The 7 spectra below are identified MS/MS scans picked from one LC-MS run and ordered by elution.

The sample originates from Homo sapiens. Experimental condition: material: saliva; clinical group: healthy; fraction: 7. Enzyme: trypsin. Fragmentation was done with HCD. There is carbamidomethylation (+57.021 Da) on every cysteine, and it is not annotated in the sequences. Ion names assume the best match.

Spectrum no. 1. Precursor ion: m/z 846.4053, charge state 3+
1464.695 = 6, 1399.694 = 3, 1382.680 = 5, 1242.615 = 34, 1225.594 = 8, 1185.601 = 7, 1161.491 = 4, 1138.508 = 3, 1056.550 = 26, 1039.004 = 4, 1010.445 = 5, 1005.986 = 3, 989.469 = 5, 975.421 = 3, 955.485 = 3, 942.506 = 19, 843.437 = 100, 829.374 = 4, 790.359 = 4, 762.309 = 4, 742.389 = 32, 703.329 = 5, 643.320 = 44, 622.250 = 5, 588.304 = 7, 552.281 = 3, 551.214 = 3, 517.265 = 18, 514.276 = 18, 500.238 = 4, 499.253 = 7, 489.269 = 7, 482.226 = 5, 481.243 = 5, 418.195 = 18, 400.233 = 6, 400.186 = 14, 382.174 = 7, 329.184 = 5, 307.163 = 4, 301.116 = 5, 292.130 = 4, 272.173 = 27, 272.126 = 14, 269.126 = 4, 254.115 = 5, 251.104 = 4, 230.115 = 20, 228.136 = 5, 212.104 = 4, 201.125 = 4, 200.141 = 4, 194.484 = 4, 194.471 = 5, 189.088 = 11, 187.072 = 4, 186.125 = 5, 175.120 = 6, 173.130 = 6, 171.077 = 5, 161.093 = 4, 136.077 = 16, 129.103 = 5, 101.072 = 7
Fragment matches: y1 +R (175.120) | y2 +P (272.173) | y3 +Q (400.233) | y4 +N (514.276) | y5 +E (643.320) | y6 +V (742.389) | y7 +T (843.437) | y8 +V (942.506) | y9 +N (1056.550) | y10 +E (1185.601) | y11 +G (1242.615) | y12 +R(+0.98) (1399.694) | y22 2+ (1225.594) | b2 +ST (189.088) | b4 +TQ (418.195) | b5 +V (517.265) | b6 +A (588.304) | b7 +D (703.329) | b8 +S (790.359) | b10 +GY (1010.445) | b11 +Q (1138.508) | y12-NH3 (1382.680) | b2-H2O (171.077) | b3-H2O (272.126) | b4-H2O (400.186) | b5-H2O (499.253) | b5-NH3 (500.238) | b9-H2O (829.374) | a2 (161.093) | a5 (489.269) | int. VT-CO (173.130) | int. AD (187.072) | int. QV-CO (200.141) | int. VT (201.125) | int. TQ-H2O (212.104) | int. QV (228.136) | int. TQ (230.115) | int. YQ (292.130) | int. GEN (301.116) | int. TQV (329.184) | Q immonium (101.072) | Y immonium (136.077)
Proposed peptide: STTQVADSGYQR(+0.98)GENVTVENQPR
Assignment confidence: 99%
Modified residues: citrullination on R12 | Formula: C103H165N33O42 | Error: +5.9 ppm

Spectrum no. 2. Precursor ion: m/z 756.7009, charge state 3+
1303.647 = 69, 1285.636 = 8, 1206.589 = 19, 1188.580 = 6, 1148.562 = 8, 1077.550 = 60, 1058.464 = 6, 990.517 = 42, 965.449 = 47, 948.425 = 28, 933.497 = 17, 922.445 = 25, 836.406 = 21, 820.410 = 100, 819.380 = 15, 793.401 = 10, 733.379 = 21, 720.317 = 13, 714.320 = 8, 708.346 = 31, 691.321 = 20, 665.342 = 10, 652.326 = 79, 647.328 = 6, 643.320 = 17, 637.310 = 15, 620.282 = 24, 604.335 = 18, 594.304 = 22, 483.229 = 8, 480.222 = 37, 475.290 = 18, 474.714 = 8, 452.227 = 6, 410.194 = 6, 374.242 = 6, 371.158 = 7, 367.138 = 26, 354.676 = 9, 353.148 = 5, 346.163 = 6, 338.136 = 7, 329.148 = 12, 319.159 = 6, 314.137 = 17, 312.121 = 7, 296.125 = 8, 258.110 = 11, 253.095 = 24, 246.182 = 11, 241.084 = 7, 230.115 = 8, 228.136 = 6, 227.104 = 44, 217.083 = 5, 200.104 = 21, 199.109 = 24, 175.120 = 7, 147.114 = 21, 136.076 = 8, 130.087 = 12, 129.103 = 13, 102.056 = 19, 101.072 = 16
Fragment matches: y1 +K (147.114) | y2 +V (246.182) | y3 +Q (374.242) | y4 +T (475.290) | y5 +E (604.335) | y6 +E (733.379) | y7 +S (820.410) | y8 +L (933.497) | y9 +G (990.517) | y10 +S (1077.550) | y11 +E (1206.589) | y12 +P (1303.647) | y12 2+ (652.326) | b2 +DH (253.095) | b3 +N (367.138) | b4 +I (480.222) | b5 +R(+0.98) (637.310) | b5 2+ (319.159) | b6 +A (708.346) | b6 2+ (354.676) | b7 +Q (836.406) | b8 +E (965.449) | b8 2+ (483.229) | y1-H2O (129.103) | y1-NH3 (130.087) | y11-H2O (1188.580) | y12-H2O (1285.636) | y12-H2O 2+ (643.320) | b5-NH3 (620.282) | b6-NH3 (691.321) | b6-NH3 2+ (346.163) | b7-NH3 (819.380) | b7-NH3 2+ (410.194) | b8-NH3 (948.425) | b8-NH3 2+ (474.714) | a4 (452.227) | int. EP-CO (199.109) | int. AQ (200.104) | int. ES (217.083) | int. EP (227.104) | int. NI (228.136) | int. TQ (230.115) | int. QE (258.110) | int. PES-H2O (296.125) | int. PES (314.137) | int. AQE (329.148) | int. PESG (371.158) | Q immonium (101.072) | E immonium (102.056)
Proposed peptide: DHNIR(+0.98)AQEPESGLSEETQVK
Assignment confidence: 99%
Modified residues: citrullination on R5 | Formula: C93H150N28O38 | Error: +6.3 ppm

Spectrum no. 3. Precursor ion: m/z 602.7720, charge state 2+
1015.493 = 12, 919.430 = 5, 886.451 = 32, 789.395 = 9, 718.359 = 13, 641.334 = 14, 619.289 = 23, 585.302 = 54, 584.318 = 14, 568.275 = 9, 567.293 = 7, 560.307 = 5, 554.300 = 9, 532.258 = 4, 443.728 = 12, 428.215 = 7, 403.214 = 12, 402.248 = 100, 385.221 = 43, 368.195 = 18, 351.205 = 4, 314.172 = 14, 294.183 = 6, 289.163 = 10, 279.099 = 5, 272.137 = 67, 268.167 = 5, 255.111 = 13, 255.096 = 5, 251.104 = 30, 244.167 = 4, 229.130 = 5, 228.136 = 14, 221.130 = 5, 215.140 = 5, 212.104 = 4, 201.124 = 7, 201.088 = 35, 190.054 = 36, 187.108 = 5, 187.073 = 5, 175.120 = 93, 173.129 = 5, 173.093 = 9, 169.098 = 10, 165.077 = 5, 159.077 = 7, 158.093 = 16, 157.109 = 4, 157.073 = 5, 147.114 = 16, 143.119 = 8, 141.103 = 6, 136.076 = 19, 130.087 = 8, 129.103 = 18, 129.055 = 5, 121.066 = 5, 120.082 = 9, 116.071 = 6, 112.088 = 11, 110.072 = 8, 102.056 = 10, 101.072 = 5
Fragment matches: y1 +R (175.120) | y3 +PM (403.214) | y4 +E (532.258) | y5 +S (619.289) | y6 +V (718.359) | y7 +A (789.395) | y8 +P (886.451) | y8 2+ (443.728) | y9 +E (1015.493) | b1 +(+42.01)-M(+15.99) (190.054) | y1-H2O (157.109) | y1-NH3 (158.093) | int. PAV (268.167) | E immonium (102.056) | R-NH3 immonium (112.088)
Proposed peptide: (+42.01)-M(+15.99)EPAVSEPMR
Assignment confidence: 99%
Modified residues: acetylation on the N-terminus and oxidation on M1 | Formula: C49H81N13O18S2 | Error: +2.5 ppm

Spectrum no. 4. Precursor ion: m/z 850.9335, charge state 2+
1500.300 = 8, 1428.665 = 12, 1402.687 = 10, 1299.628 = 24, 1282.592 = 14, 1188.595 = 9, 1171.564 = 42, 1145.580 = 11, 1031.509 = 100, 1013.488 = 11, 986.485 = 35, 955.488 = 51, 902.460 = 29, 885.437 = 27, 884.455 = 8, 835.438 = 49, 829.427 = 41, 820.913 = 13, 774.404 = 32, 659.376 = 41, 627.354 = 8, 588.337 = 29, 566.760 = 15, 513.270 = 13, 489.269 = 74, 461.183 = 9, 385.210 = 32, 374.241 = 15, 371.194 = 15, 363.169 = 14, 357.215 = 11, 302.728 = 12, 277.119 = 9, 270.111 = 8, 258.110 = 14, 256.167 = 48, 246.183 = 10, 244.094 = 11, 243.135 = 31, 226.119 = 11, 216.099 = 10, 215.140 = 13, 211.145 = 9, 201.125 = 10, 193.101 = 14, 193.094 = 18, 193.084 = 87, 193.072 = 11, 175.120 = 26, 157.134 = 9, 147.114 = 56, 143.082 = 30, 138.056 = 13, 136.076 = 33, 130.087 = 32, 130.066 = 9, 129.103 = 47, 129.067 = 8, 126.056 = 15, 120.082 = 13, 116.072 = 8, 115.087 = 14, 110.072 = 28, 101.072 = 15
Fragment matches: y1 +K (147.114) | y2 +V (246.183) | y3 +Q (374.241) | y4 +D (489.269) | y5 +V (588.337) | y6 +A (659.376) | y7 +D (774.404) | y8 +Q (902.460) | y9 +E (1031.509) | y10 +R(+0.98) (1188.595) | b2 +AA (143.082) | b3 +L (256.167) | b4 +E (385.210) | b5 +Q (513.270) | y1-H2O (129.103) | y1-NH3 (130.087) | y3-NH3 (357.215) | y8-H2O (884.455) | y8-NH3 (885.437) | y9-H2O (1013.488) | y10-NH3 (1171.564) | y11-NH3 (1299.628) | y12-NH3 (1428.665) | a2 (115.087) | int. LE-CO (215.140) | int. QD-CO (216.099) | int. LE (243.135) | int. QD (244.094) | int. EQ (258.110) | int. LEQ (371.194) | Q immonium (101.072)
Proposed peptide: AALEQR(+0.98)EQDAVDQVK
Assignment confidence: 99%
Modified residues: citrullination on R6 | Formula: C70H117N21O28 | Error: +8.7 ppm

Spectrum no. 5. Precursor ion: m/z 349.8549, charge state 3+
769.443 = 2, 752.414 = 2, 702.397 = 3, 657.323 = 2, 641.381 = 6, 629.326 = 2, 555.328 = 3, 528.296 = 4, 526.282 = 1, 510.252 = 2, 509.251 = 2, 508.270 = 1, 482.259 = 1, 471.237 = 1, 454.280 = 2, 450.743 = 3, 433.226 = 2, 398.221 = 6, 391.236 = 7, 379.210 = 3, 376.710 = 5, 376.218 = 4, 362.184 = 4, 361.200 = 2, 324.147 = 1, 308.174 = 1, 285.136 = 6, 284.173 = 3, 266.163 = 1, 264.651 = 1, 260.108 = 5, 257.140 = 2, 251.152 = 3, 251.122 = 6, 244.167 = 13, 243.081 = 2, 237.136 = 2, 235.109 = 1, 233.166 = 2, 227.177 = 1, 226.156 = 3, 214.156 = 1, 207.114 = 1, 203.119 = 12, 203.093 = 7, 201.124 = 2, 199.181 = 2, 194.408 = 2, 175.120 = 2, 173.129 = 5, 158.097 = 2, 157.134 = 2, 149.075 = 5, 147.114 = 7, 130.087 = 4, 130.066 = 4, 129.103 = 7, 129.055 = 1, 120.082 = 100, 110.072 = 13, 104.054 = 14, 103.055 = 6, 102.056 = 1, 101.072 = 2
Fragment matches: y1 +K (147.114) | y2 +P (244.167) | y3 +F (391.236) | y4 +H (528.296) | y4 2+ (264.651) | y5 +L (641.381) | y6 +Q (769.443) | y7 2+ +M (450.743) | b5 (657.323) | y1-H2O (129.103) | y1-NH3 (130.087) | y2-H2O (226.156) | y6-NH3 (752.414) | y6-NH3 2+ (376.710) | a2 (251.122) | a5 (629.326) | int. LH (251.152) | int. HF-CO (257.140) | int. MQ (260.108) | int. HF (285.136) | int. QLH (379.210) | int. LHF (398.221) | int. MQLH (510.252) | int. QLHF (526.282) | Q immonium (101.072) | M immonium (104.054) | H immonium (110.072) | F immonium (120.082)
Proposed peptide: FMQLHFPK
Assignment confidence: 99%
Modified residues: none | Formula: C51H74N12O10S | Error: +5.4 ppm

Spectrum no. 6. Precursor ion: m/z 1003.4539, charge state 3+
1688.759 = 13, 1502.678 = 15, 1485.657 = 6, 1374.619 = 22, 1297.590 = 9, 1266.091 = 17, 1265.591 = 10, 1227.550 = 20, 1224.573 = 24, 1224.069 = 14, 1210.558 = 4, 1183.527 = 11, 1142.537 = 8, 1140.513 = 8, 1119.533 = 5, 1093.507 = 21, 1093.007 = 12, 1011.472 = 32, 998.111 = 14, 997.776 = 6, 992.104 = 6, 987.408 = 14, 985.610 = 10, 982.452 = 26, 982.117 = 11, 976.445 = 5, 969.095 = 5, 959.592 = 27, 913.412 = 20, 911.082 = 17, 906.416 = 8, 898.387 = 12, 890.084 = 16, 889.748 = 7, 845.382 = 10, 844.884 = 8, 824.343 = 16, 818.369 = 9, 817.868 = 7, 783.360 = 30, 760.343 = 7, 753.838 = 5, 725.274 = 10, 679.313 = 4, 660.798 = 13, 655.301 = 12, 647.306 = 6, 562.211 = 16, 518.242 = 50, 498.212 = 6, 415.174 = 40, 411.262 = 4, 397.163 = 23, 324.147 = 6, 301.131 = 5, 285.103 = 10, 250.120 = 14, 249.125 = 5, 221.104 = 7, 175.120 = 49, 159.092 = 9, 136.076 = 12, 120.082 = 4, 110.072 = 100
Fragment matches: y1 +R (175.120) | y4 +PMD (518.242) | y5 +H (655.301) | y6 +Q (783.360) | y7 +D (898.387) | y8 +L (1011.472) | y9 +E (1140.513) | y10 +S (1227.550) | y11 +F (1374.619) | y12 +Q (1502.678) | y13 +W (1688.759) | y13 2+ (844.884) | y14 2+ +H (913.412) | y17 2+ +YPV (1093.007) | y18 2+ +V (1142.537) | y19 2+ +Y (1224.069) | y20 2+ +M(+15.99) (1297.590) | y21 3+ +H (911.082) | b3 +NYH (415.174) | b4 +M(+15.99) (562.211) | b5 +Y (725.274) | b6 +V (824.343) | b7 +Y (987.408) | b9 +PV (1183.527) | b10 2+ +H (660.798) | b11 2+ +W (753.838) | b12 2+ +Q (817.868) | y12-NH3 (1485.657) | y20-CH4SO 2+ (1265.591) | b3-H2O (397.163) | b4-CH4SO (498.212) | b6-CH4SO (760.343) | b9-CH4SO (1119.533) | a2 (250.120) | precursor-CH4SO 3+ (982.117) | precursor-NH3 3+ (997.776) | int. HM(+15.99) (285.103) | int. YH (301.131) | int. HW (324.147) | H immonium (110.072) | F immonium (120.082) | Y immonium (136.076) | W immonium (159.092) | b12 2+ isotope (818.369) | y13 2+ isotope (845.382) | precursor-CH4SO 3+ isotope (982.452) | precursor-NH3 3+ isotope (998.111) | y17 2+ isotope (1093.507) | y19 2+ isotope (1224.573) | y20-CH4SO 2+ isotope (1266.091)
Proposed peptide: NYHM(+15.99)YVYPVHWQFSELDQHPMDR
Assignment confidence: 99%
Modified residues: oxidation on M4 | Formula: C137H186N36O38S2 | Error: +7.6 ppm

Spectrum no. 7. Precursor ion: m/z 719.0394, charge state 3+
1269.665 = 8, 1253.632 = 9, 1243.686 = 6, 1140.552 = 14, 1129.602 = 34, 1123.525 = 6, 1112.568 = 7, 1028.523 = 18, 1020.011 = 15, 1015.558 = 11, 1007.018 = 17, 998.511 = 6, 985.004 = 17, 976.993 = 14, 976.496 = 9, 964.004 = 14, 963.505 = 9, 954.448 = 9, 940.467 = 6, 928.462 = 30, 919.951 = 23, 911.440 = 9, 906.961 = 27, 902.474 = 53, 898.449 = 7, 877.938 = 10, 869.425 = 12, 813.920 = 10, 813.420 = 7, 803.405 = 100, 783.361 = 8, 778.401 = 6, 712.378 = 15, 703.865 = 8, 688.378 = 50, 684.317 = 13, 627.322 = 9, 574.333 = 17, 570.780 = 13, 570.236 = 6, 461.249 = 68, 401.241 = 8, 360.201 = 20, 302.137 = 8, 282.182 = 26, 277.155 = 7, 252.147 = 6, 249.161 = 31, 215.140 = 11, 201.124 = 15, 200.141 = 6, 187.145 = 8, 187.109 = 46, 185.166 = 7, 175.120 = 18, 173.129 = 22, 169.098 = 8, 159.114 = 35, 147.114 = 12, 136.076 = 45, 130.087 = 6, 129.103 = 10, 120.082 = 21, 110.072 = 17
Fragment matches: y1 +R (175.120) | y3 +GQ (360.201) | y4 +T (461.249) | y5 +I (574.333) | y6 +N (688.378) | y7 +D (803.405) | y8 +V (902.474) | y9 +L (1015.558) | y10 +N (1129.602) | y12 2+ +HR(+0.98) (712.378) | y14 2+ +AM (813.420) | y15 2+ +E (877.938) | y16 2+ +T (928.462) | y17 2+ +I (985.004) | y18 2+ +S (1028.523) | b2 +VS (187.109) | b4 +IT (401.241) | b8 (869.425) | b10 +R(+0.98)N (1140.552) | b10 2+ (570.780) | b11 +L (1253.632) | b11 2+ (627.322) | y10-NH3 (1112.568) | y11-NH3 (1269.665) | y12-NH3 2+ (703.865) | y16-NH3 2+ (919.951) | y17-NH3 2+ (976.496) | y18-NH3 2+ (1020.011) | b2-H2O (169.098) | b3-H2O (282.182) | b10-NH3 (1123.525) | a2 (159.114) | int. SI-CO (173.129) | int. IT-CO (187.145) | int. SI (201.124) | int. IT (215.140) | int. TEA (302.137) | H immonium (110.072) | y14 2+ isotope (813.920) | y17-NH3 2+ isotope (976.993)
Proposed peptide: VSITEAMHR(+0.98)NLVDNITGQR
Assignment confidence: 85%
Alternative assignments: VSITEAMHRN(+0.98)LVDNITGQR (prob. 10%)
Same sequence; the site is what is uncertain.
Modified residues: citrullination on R9 | Formula: C89H151N29O31S | Error: +5.2 ppm